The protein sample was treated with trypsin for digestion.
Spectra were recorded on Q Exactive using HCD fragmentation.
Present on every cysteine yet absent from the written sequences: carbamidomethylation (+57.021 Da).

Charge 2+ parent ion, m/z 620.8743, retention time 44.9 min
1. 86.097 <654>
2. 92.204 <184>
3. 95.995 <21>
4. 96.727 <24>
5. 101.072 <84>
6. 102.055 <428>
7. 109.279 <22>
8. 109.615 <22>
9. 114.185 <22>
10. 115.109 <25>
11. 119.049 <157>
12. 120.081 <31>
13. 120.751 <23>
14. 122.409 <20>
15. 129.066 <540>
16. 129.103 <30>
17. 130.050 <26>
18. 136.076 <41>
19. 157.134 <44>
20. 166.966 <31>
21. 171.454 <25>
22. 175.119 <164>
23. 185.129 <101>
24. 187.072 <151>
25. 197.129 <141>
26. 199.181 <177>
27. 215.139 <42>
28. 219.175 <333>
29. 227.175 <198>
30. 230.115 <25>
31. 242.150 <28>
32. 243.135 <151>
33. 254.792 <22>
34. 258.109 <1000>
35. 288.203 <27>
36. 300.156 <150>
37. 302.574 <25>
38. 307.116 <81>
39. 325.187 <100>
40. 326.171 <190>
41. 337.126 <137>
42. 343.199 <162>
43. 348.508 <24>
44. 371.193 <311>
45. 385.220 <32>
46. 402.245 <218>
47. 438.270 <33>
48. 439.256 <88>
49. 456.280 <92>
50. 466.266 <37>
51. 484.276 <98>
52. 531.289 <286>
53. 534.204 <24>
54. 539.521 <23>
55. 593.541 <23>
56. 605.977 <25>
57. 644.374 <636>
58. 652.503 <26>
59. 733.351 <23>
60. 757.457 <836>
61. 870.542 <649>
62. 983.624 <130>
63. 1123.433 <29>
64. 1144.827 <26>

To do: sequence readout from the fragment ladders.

The 2+ precursor at m/z 620.8743 corresponds to a neutral mass of 1239.734 Da.

Starting from water plus a proton (19.018), the y series reads from the C-terminus:
y1 175.119: +156.101 = R
y2 288.203: +113.084 = L/I
y3 402.245: +114.042 = N
y4 531.289: +129.044 = E
y5 644.374: +113.085 = L/I
y6 757.457: +113.083 = L/I
y7 870.542: +113.085 = L/I
y8 983.624: +113.082 = L/I
Spacing between the final y ion and MH+: 257.12 = a gap consistent with A + W, or E + Q

From a start of one proton (1.007), the b ions read from the N-terminal end:
b 129.066: +128.059 = a gap consistent with Q, or A + G
b 258.109: +129.043 = E
b 371.193: +113.084 = L/I
b 484.276: +113.083 = L/I

Putting the steps together: [gap 128.059]ELLLLENLR. This is not a full sequence. I and L are not distinguished.

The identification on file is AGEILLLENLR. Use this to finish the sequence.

128.059 Da is AG, whose residues add up to 128.059.
Its calculated mass is 1239.719 Da, and the precursor gives 1239.734.

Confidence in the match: 99%
Fragment ions: b(3) (258.109), y(6) (757.457), imm(L/I) (86.097), y(7) (870.542), y(5) (644.374), b(2) (129.066), imm(E) (102.055), b(4) (371.193), y(4) (531.289), y(3) (402.245), int. IL (227.175), int. IL-CO (199.181), y(1) (175.119), a(4) (343.199), int. GE (187.072), int. EI (243.135), int. GEI (300.156), y(8) (983.624), b(5) (484.276), a(5) (456.280), a(2) (101.072), int. EI-CO (215.139), b(5)-H2O (466.266), y(3)-NH3 (385.220), y(2) (288.203), a(3) (230.115)